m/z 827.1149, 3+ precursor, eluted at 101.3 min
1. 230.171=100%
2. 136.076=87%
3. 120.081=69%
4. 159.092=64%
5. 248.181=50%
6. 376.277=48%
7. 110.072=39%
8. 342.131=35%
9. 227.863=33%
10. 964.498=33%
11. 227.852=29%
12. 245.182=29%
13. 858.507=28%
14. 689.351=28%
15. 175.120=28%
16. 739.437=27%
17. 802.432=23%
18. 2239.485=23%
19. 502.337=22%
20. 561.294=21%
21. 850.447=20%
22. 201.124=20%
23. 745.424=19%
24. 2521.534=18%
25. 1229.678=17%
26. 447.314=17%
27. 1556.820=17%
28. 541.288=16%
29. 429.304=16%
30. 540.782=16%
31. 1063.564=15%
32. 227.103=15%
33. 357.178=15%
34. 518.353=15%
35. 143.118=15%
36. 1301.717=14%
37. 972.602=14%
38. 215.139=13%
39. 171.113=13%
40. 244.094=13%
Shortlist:
1. AK(tmt)FYPEDVAEELIQDITLR, probability 90%
Modifications: a TMT 6/10/11-plex tag on K2; Share of listed intensity explained: 44%; Cleavages seen: 8 of 18; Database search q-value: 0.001
Peak identities: 230.171 cleaved tag, 136.076 Imm-Y, 120.081 Imm-F, 342.131 internal-PED, 858.507 y7, 175.120 y1, 739.437 b4, 502.337 y4, 745.424 y6, 1229.678 y10, 541.288 b7^2 13C, 429.304 b2, 540.782 b7^2, 357.178 internal-IQD

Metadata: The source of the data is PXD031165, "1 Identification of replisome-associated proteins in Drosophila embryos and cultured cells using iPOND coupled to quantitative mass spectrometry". The sample analysed here came from Drosophila melanogaster. Conditions of this sample: extract: iPOND streptavidin pull-down of EdU-labelled nascent chromatin; multiplexed conditions: EdU pulse and thymidine chase replicates. The protease used was trypsin. Fragmented using HCD.